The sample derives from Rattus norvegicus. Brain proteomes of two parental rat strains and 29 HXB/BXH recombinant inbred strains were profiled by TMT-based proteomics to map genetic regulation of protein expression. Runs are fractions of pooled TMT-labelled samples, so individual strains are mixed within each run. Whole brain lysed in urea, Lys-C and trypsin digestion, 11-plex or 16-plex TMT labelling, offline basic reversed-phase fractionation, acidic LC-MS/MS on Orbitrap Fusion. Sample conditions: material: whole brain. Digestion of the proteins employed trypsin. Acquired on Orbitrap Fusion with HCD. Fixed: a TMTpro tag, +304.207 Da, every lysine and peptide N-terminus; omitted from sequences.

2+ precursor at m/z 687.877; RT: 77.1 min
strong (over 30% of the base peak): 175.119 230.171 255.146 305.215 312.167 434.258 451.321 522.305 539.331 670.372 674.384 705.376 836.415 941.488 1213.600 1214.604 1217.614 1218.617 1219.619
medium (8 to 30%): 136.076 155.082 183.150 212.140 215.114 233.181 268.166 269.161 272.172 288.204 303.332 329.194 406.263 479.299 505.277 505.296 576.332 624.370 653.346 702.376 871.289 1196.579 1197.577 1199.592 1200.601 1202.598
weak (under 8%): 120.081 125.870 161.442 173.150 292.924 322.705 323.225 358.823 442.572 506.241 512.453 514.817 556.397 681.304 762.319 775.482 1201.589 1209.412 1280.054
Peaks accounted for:
175.119 → y1
272.172 → y2
329.194 → y3
539.331 → y5
670.372 → y6
941.488 → y9
434.258 → b1
505.296 → b2
576.332 → b3
705.376 → b4
836.415 → b5
255.146 → y2-NH3
312.167 → y3-NH3
522.305 → y5-NH3
653.346 → y6-NH3
406.263 → a1
155.082 → internal GP
268.166 → internal PLG
305.215 → whole tag
Proposed sequence: EAAEMPLGPR, almost certain, 99%
Mods: only the fixed ones
Molecular formula: C53[13C]7H100N14[15N]2O18S
Monoisotopic mass: 1373.7298 Da
Share of listed intensity explained: 46%
Bond coverage: 8 of 9
Precursor neutral mass: 1373.739 Da